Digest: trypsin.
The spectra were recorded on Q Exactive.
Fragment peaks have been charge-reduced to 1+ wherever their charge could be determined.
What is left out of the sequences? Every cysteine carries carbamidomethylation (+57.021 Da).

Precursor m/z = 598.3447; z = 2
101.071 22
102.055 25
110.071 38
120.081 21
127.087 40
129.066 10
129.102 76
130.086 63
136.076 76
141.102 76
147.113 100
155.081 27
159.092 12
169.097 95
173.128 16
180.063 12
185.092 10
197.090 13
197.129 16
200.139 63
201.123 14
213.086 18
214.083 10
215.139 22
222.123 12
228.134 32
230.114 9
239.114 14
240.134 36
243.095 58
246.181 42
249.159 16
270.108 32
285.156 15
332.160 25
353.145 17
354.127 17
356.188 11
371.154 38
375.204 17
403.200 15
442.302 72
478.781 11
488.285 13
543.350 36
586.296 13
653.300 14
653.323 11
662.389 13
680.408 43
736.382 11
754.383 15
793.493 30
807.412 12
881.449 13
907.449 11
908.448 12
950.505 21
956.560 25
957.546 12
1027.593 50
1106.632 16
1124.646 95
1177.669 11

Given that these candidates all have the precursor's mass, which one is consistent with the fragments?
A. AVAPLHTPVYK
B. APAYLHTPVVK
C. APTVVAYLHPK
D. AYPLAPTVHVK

Option B: APAYLHTPVVK. Matched b and y fragment ions: 2 for A, 15 for B, 4 for C and 6 for D.

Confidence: confident
Peak assignments:
147.113	y1
246.181	y2
442.302	y4
543.350	y5
680.408	y6
793.493	y7
956.560	y8
478.781	y8++
1027.593	y9
1124.646	y10
169.097	b2
240.134	b3
403.200	b4
754.383	b7
950.505	b9
129.102	y1-H2O
130.086	y1-NH3
1106.632	y10-H2O
222.123	b3-H2O
736.382	b7-H2O
141.102	a2
375.204	a4
197.129	int. PV
239.114	int. HT
332.160	int. PAY
110.071	imm H
136.076	imm Y